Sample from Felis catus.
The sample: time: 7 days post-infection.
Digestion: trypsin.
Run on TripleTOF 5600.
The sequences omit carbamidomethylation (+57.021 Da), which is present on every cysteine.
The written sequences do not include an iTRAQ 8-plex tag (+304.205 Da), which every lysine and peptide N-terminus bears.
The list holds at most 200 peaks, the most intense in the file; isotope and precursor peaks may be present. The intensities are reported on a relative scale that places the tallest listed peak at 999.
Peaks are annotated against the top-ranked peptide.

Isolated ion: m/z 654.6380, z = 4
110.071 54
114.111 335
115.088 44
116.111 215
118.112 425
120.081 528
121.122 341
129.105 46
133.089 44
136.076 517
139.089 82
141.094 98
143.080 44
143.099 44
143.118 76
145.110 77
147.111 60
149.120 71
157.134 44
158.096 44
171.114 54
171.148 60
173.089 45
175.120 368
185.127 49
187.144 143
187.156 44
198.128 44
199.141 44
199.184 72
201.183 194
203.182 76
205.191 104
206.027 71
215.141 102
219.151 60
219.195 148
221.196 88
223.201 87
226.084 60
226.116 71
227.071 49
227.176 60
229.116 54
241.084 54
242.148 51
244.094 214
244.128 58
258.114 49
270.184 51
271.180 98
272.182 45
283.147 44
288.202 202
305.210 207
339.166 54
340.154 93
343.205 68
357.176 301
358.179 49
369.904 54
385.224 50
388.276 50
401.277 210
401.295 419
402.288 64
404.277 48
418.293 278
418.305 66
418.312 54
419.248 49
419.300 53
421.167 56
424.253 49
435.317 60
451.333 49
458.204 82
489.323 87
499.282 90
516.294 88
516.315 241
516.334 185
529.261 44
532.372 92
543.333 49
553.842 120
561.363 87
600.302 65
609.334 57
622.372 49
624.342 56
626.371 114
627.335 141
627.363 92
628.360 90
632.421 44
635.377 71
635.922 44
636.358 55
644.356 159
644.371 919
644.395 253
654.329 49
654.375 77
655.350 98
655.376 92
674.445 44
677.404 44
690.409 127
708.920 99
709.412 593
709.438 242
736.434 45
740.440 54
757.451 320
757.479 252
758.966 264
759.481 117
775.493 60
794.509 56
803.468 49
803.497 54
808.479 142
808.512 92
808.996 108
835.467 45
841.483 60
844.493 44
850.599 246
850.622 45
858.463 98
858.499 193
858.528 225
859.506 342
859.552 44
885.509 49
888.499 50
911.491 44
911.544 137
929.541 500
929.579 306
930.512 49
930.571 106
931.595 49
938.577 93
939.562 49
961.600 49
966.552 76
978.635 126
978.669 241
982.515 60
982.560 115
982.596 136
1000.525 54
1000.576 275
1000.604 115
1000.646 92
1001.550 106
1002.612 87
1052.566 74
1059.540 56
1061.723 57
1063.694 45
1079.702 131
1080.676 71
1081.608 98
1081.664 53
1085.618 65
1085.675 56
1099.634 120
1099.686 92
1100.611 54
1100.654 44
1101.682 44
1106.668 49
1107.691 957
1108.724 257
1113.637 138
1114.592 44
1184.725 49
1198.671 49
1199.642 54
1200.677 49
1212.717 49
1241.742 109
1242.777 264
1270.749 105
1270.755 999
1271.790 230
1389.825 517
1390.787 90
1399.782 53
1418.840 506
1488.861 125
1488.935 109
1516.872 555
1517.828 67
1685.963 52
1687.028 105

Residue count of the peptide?
A total of 17 residues.

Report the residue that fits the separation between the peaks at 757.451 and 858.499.
A gap of 101.048 fits threonine (T), residue mass 101.048.

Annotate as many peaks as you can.
m/z 1270.755: b5
m/z 1107.691: b4
m/z 644.371: y5
m/z 709.412: b6++
m/z 1516.872: b7
m/z 136.076: immonium Y
m/z 929.541: y8
m/z 118.112: tag reporter
m/z 401.295: y3
m/z 175.120: y1
m/z 121.122: tag reporter
m/z 114.111: tag reporter
m/z 757.451: y6
m/z 357.176: internal-LQD
m/z 418.293: b1
m/z 1000.576: y9
m/z 758.966: b7++
m/z 850.599: b2
m/z 978.669: b3
m/z 516.315: y4
m/z 116.111: tag reporter
m/z 305.210: whole tag
m/z 288.202: y2
m/z 858.499: y7
m/z 808.479: b8++
m/z 627.335: y5-NH3
m/z 911.544: y8-H2O
m/z 1079.702: a4
m/z 690.409: internal-KQE
m/z 1099.634: y10
m/z 982.560: y9-H2O
m/z 626.371: y5-H2O
m/z 1687.028: b9
m/z 271.180: y2-NH3
m/z 627.363: b5-NH3++
m/z 499.282: y4-NH3
m/z 561.363: internal-KQ
m/z 226.116: internal-AAT-H2O
m/z 227.176: internal-II
m/z 171.148: internal-VV-CO
m/z 841.483: y7-NH3
m/z 244.128: internal-AAT
m/z 421.167: internal-QEY
m/z 229.116: internal-DI
m/z 740.440: y6-NH3
m/z 242.148: internal-LQ
m/z 358.179: internal-LQD isotope
m/z 1212.717: b16-NH3++
m/z 115.088: internal-AA-CO
m/z 143.080: internal-AA
m/z 199.141: internal-VV

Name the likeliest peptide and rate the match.
1. LKQEYFVVAATLQDIIR | 99%

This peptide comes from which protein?
Glycogen phosphorylase, muscle form (PYGM, P00489, Oryctolagus cuniculus), residues 294 to 310; number of other genes with the same peptide: 2.

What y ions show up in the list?
y1, y2, y3, y4, y5, y6, y7, y8, y9 and y10.

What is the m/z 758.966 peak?
What appears at m/z 758.966 is b7++, namely the first 7 residues (LKQEYFV), charge 2+.

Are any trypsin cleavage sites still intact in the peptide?
1 left uncut: after K2.